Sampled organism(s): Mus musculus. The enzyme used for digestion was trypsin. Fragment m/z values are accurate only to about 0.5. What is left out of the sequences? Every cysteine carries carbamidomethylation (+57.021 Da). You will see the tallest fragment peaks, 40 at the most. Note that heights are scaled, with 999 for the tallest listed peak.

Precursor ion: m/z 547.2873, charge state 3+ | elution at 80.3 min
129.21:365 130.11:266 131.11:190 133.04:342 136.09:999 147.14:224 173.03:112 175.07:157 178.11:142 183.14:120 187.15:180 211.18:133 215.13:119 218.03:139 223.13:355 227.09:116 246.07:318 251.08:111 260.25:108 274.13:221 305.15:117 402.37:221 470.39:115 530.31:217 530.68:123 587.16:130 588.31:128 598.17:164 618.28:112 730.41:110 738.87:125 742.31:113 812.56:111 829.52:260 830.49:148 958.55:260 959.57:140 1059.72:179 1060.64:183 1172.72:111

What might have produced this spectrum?
YSGCLTESNLIKVR - high, 99%

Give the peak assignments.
{"imm Y": 136.09, "y1": 175.07, "a2": 223.13, "b2": 251.08, "y2": 274.13, "y3": 402.37, "y9++": 530.31, "y10++": 587.16, "y13++": 738.87, "y7": 829.52, "y7 isotope": 830.49, "y8": 958.55, "y8 isotope": 959.57, "y9": 1059.72, "y10": 1172.72}

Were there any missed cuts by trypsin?
No cut occurred after K12, so the count is 1.

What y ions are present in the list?
y1, y2, y3, y7, y8, y9, y10 and y13.

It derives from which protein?
Protein-glutamine gamma-glutamyltransferase 2 (Tgm2, P21981), residues 550 to 563.

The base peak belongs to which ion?
The ion imm Y accounts for m/z 136.09: the immonium ion of tyrosine.